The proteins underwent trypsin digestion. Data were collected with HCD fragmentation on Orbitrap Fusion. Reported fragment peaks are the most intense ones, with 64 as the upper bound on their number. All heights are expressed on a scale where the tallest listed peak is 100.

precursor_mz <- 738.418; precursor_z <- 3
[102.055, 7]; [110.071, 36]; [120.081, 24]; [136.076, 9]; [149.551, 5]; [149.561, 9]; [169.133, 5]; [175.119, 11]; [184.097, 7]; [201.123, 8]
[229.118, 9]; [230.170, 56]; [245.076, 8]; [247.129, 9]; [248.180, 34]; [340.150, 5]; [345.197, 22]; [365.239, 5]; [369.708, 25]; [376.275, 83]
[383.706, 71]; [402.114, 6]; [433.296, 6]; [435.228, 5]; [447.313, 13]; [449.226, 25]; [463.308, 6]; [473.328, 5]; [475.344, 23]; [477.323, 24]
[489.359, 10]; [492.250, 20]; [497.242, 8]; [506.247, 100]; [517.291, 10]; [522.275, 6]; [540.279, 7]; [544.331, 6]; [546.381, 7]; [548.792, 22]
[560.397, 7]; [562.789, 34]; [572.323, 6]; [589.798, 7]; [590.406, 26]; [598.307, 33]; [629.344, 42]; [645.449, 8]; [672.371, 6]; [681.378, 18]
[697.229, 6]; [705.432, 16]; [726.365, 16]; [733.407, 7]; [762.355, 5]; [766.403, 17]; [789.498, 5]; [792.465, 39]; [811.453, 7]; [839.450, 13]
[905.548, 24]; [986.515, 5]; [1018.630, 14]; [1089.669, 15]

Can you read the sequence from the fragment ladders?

The neutral mass of the precursor (m/z 738.418, 3+) is 2212.232 Da.

Starting from water plus a proton (19.018), the y series reads from the C-terminus:
y1 376.275: +357.257 = K(+229.16)
y2 477.323: +101.048 = T
y3 590.406: +113.083 = L/I
y4 705.432: +115.026 = D
y5 792.465: +87.033 = S
y6 905.548: +113.083 = L/I
y7 1018.630: +113.082 = L/I
y8 1089.669: +71.039 = A
What remains between the final y ion and the whole peptide (MH+)? 1123.57 = a gap, not read here

For the b series, read from the N-terminus and start from a proton (1.007):
b1 345.197: +344.190 = maybe D, after taking off the terminal +229.16
b 572.323: +227.126 = a mass that would fit A + R, or L/I + N, or Q + V
b 629.344: +57.021 = G
b 766.403: +137.059 = H

Given the precursor mass, the b ion at 766.403 and the y ion at 1089.669 break bonds that are 358.17 apart: a gap, not read here

These singly charged ions give only part of the sequence: <gap 344.190><gap 227.126>GH<gap 358.17>ALLSDLTK[TMT6plex]. Each L may be isoleucine.

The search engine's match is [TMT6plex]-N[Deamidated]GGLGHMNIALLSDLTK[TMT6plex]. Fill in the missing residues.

344.190: [TMT6plex]-N[Deamidated], 344.190 by calculation
227.126: GGL, 227.127 by calculation
358.17: MNI, 358.167 by calculation
Whole peptide: calculated 2212.229 Da, measured 2212.232.

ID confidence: 99%
Fragment annotation: H immonium 110.07, int. LS 201.12, int. DL 229.12, intact tag 230.17, b1 345.20, y1 376.28, b6^2+ 383.71, b7^2+ 449.23, y2 477.32, b8-H2O^2+ 497.24, b8^2+ 506.25, a4 544.33, b9^2+ 562.79, b4 572.32, b10-NH3^2+ 589.80, y3 590.41, b10^2+ 598.31, b5 629.34, y4 705.43, b6 766.40, y5 792.47, y6 905.55, y7 1018.63, y8 1089.67